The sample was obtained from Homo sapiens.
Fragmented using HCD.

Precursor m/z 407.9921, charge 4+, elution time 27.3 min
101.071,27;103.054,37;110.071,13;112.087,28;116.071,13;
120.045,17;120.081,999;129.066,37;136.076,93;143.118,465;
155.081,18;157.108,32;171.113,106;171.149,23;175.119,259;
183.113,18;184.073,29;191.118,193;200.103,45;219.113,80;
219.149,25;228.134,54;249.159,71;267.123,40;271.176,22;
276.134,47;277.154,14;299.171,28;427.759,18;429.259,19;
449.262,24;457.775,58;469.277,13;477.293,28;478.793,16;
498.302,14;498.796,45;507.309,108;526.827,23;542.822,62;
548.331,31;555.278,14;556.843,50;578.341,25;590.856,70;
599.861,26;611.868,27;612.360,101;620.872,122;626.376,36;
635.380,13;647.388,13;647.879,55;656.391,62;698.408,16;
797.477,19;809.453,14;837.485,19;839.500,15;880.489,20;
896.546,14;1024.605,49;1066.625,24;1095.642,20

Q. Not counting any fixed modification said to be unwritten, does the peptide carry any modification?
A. No.

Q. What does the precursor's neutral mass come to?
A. 1627.939 Da. Working: subtract the proton mass 1.00728 from the m/z, then multiply by 4.

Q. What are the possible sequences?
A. AVFAGAVVAAVRWRR 99%

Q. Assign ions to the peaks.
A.
120.081,Imm-F
143.118,a2
175.119,y1
191.118,FA-28 internal
620.872,y11(2+)
507.309,y8(2+)
171.113,b2
612.360,y11-17(2+)
219.113,FA internal
656.391,y12(2+)
457.775,y7(2+)
647.879,y12-17(2+)
228.134,GAV internal
276.134,FAG internal
498.796,y8-17(2+)
200.103,AGA internal
129.066,AG internal
157.108,y1-18
548.331,y9-17(2+)
299.171,AGAV internal
112.087,Imm-R-17
101.071,AG-28 internal
449.262,y7-17(2+)

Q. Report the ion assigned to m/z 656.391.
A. It is y12(2+) at m/z 656.391: the last 12 residues (AGAVVAAVRWRR), charge 2+.

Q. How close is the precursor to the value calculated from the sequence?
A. The calculated m/z is 407.9929, so the error is -1.8 ppm.

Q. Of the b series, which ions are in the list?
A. b2.